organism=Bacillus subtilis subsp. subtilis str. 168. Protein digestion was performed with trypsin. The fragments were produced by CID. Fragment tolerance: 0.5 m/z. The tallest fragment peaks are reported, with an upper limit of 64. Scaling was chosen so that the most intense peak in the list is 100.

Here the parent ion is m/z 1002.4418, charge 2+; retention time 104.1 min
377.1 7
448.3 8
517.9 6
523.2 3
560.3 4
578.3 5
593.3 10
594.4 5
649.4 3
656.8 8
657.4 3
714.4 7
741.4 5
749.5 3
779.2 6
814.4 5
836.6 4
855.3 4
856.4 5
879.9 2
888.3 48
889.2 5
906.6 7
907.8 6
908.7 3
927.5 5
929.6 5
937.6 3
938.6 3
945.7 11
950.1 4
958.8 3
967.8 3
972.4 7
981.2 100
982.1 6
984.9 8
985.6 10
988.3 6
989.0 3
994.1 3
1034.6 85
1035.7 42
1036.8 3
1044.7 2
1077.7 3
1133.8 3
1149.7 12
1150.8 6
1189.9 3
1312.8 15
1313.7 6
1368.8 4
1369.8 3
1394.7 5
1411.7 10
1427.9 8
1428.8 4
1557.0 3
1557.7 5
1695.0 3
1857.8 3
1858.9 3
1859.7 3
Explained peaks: {"b3": 377.1, "b4": 448.3, "y8²⁺": 517.9, "y4": 593.3, "y4 M+1": 594.4, "y11²⁺": 714.4, "y5": 749.5, "y12²⁺": 779.2, "y13²⁺": 814.4, "y6": 836.6, "b7": 855.3, "y14²⁺": 888.3, "y7": 937.6, "y15²⁺": 945.7, "y8": 1034.6, "y8 M+1": 1035.7, "y9": 1149.7, "y9 M+1": 1150.8, "y10": 1312.8, "y10 M+1": 1313.7, "b12-NH3": 1394.7, "b12": 1411.7, "y11": 1427.9, "y11 M+1": 1428.8, "y12": 1557.0, "b14": 1695.0, "b15": 1857.8, "b15 M+1": 1858.9}
Candidate: [Carbamyl]-ADFAEDYDPTSRPWYK
Chance of being right: 85%
Alternative assignments: none close
Backbone bonds with an ion: 14 of 15 | Observed mass: 2002.869 Da | Order not shown by the fragments: P13-W14